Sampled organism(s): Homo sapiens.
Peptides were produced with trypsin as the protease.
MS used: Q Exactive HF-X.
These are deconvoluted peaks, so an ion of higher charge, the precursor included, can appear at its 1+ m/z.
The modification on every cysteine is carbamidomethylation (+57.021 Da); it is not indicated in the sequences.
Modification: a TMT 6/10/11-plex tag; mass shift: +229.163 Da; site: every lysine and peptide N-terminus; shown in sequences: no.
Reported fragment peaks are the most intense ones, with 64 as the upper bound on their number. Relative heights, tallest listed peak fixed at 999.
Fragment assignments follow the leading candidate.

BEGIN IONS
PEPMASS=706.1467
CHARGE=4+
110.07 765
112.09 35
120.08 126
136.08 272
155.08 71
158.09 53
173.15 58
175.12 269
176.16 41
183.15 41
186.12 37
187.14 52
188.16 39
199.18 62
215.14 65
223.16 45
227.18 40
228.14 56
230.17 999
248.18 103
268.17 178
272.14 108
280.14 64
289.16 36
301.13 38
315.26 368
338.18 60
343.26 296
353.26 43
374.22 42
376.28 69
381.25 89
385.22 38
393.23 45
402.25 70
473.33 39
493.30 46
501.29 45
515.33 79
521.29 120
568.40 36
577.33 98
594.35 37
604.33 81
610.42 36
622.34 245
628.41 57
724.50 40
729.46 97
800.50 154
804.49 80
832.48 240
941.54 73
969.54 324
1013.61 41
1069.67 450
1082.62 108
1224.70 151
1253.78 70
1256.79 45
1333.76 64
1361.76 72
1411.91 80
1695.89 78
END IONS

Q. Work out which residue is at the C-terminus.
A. Arginine (R)

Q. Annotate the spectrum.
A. imm H = 110.07, imm R-NH3 = 112.09, imm F = 120.08, imm Y = 136.08, y_1-NH3 = 158.09, y_1 = 175.12, int TL-CO = 187.14, int LL-CO = 199.18, int TL = 215.14, int LL = 227.18, int NI = 228.14, cleaved tag = 230.17, y_2-NH3 = 272.14, int AAH = 280.14, y_2 = 289.16, int HY = 301.13, b_2 = 374.22, y_3-NH3 = 385.22, int HIAA = 393.23, y_3 = 402.25, a_3 = 493.30, y_4 = 515.33, b_3 = 521.29, b_9²⁺ = 577.33, a_4 = 594.35, b_4-H2O = 604.33, b_4 = 622.34, y_5 = 628.41, y_6 = 729.46, y_7 = 800.50, a_6 = 804.49, b_6 = 832.48, a_7 = 941.54, b_7 = 969.54, y_9 = 1013.61, b_8 = 1082.62, b_10 = 1224.70, a_11 = 1333.76, b_11 = 1361.76, b_14 = 1695.89

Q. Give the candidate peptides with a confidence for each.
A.
* SGFTPLHIAAHYGNINVATLLLNR - almost certain

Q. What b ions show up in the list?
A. b2, b3, b4, b6, b7, b8, b9, b10, b11 and b14.

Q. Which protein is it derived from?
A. Ankyrin-3 (ANK3, Q12955), residues 234 to 257.